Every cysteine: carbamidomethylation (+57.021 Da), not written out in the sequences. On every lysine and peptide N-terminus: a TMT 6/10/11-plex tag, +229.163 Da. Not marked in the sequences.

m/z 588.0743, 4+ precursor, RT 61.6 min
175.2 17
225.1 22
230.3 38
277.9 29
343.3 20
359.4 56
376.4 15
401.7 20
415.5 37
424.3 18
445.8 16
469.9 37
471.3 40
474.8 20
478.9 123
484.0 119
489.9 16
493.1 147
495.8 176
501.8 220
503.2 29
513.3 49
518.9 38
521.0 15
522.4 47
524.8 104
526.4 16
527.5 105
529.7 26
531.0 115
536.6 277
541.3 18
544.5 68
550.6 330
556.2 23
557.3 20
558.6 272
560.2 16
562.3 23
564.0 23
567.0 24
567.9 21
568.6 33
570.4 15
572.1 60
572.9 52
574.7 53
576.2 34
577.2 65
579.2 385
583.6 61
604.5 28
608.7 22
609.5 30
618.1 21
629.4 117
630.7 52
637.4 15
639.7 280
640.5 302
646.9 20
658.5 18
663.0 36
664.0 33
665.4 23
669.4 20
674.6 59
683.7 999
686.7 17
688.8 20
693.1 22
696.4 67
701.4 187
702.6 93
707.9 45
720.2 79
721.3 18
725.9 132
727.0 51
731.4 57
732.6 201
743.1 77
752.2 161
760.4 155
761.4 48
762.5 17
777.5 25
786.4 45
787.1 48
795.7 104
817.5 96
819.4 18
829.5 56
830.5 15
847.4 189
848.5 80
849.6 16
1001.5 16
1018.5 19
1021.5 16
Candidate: LQTGMSHSYGKPTGTVAR (confidence 99%)
PTMs: only the fixed ones
Calculated mass: 2348.2676 Da
Bonds covered: 11 of 17
From protein: 60S ribosomal protein L10 (PAPYR_5334, A0ABQ8UHV8)
Protein positions: 111-128
Residues the ladder does not order: T3-G4, G10-K11, P12-T13, G14-A17
Marked peaks:
683.7	y(11)++
550.6	b(11)+++
639.7	y(10)++
536.6	b(8)++
558.6	y(9)++
501.8	y(12)+++
847.4	b(6)
701.4	y(7)
752.2	y(12)++
760.4	b(5)
493.1	b(7)++
725.9	b(17)+++
629.4	b(4)
531.0	y(13)+++
795.7	y(13)++
702.6	y(7) iso1
848.5	b(6) iso1
829.5	b(6)-H2O
761.4	b(5) iso1
471.3	b(2)
503.2	y(5)
343.3	b(1)
830.5	b(6)-H2O iso1

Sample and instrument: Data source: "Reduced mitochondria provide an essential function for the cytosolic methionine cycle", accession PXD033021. Sample organism: Paratrimastix pyriformis. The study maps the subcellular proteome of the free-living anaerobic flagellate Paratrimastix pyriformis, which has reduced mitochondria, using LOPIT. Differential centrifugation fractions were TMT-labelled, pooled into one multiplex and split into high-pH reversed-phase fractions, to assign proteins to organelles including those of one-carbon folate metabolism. Experimental condition: material: cells; tmt channels: differential centrifugation subcellular fractions (LOPIT). Peptides were generated by digestion with trypsin. Data were collected with CID fragmentation on Orbitrap Fusion. Fragments were measured at unit resolution, so match them within 0.5 m/z.